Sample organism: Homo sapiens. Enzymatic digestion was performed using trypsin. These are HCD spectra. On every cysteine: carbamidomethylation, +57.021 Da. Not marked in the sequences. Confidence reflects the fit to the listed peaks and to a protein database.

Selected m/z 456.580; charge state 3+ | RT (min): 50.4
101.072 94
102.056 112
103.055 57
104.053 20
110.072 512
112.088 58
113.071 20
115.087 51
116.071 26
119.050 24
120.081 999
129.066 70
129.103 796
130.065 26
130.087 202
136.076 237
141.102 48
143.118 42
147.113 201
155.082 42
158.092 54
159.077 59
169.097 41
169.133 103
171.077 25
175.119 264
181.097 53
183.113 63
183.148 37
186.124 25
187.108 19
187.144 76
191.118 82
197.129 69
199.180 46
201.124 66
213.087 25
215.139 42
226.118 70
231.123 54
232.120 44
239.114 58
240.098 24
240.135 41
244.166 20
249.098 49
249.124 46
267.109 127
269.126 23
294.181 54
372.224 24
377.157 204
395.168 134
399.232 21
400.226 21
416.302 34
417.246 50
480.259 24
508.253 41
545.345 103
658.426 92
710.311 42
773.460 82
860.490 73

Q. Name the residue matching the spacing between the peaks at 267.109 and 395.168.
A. Gap of 128.059 observed, consistent with residue mass 128.059 for glutamine (Q).

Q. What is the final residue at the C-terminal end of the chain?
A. Lysine, symbol K.

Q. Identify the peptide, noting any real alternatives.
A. HEQISDLERLK [99%]

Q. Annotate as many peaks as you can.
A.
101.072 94 imm. Q
102.056 112 imm. E
103.055 57 ?
104.053 20 ?
110.072 512 imm. H
112.088 58 imm. R-NH3
113.071 20 ?
115.087 51 ?
116.071 26 ?
119.050 24 ?
120.081 999 ?
129.066 70 ?
129.103 796 y1-H2O+
130.065 26 ?
130.087 202 y1-NH3+
136.076 237 ?
141.102 48 ?
143.118 42 ?
147.113 201 y1+
155.082 42 ?
158.092 54 ?
159.077 59 ?
169.097 41 ?
169.133 103 ?
171.077 25 ?
175.119 264 ?
181.097 53 ?
183.113 63 ?
183.148 37 ?
186.124 25 ?
187.108 19 ?
187.144 76 ?
191.118 82 ?
197.129 69 ?
199.180 46 ?
201.124 66 ?
213.087 25 ?
215.139 42 ?
226.118 70 ?
231.123 54 ?
232.120 44 ?
239.114 58 a2+
240.098 24 ?
240.135 41 ?
244.166 20 ?
249.098 49 b2-H2O+
249.124 46 ?
267.109 127 b2+
269.126 23 ?
294.181 54 ?
372.224 24 ?
377.157 204 b3-H2O+
395.168 134 b3+
399.232 21 ?
400.226 21 ?
416.302 34 y3+
417.246 50 ?
480.259 24 a4+
508.253 41 b4+
545.345 103 y4+
658.426 92 y5+
710.311 42 b6+
773.460 82 y6+
860.490 73 y7+

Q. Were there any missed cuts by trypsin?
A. Number missed: 1, directly after R9.

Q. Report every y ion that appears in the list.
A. y1, y3, y4, y5, y6 and y7.

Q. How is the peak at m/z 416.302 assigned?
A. m/z 416.302 is identified as y3+, representing the last 3 residues (RLK), charge 1+.

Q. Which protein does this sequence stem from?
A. Tripeptidyl-peptidase 2 (TPP2, P29144), residues 894 to 904.